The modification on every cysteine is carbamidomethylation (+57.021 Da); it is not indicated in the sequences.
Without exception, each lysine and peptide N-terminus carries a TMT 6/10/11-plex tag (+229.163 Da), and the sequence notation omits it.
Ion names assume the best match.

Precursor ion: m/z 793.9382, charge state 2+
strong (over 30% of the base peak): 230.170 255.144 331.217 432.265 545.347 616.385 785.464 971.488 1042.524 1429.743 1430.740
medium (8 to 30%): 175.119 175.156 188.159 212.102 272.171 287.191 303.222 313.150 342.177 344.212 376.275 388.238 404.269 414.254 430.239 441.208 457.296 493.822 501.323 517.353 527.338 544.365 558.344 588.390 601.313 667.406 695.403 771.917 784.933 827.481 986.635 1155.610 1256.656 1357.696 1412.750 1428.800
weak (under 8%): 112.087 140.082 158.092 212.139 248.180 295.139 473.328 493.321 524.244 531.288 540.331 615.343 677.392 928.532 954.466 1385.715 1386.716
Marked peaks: 175.119 [y1 +R] | 272.171 [y2 +P] | 430.239 [y4 +AS] | 531.288 [y5 +T] | 971.488 [y9] | 1042.524 [y10 +A] | 1155.610 [y11 +L] | 1256.656 [y12 +T] | 331.217 [b1 +T] | 432.265 [b2 +T] | 545.347 [b3 +L] | 616.385 [b4 +A] | 827.481 [b6 +PN] | 928.532 [b7 +T] | 1412.750 [b12] | 158.092 [y1-NH3] | 255.144 [y2-NH3] | 342.177 [y3-NH3] | 954.466 [y9-NH3] | 414.254 [b2-H2O] | 527.338 [b3-H2O] | 303.222 [a1] | 404.269 [a2] | 517.353 [a3] | 588.390 [a4] | 784.933 [p-H2O++] | 212.102 [int(PN)] | 295.139 [int(PNT-H2O)] | 313.150 [int(PNT)] | 441.208 [int(PNTQ)] | 112.087 [imm(R-NH3)] | 230.170 [tag ion]
Best candidate: TTLAPNTQTASPR (0.99)
Mods: only the fixed ones; Precursor error: -0.5 ppm; Explained intensity: 62%; Bond coverage: 10 of 12; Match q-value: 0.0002; Order not fixed by the main ion series: P5-N6, A10-S11

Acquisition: Cleaved with trypsin.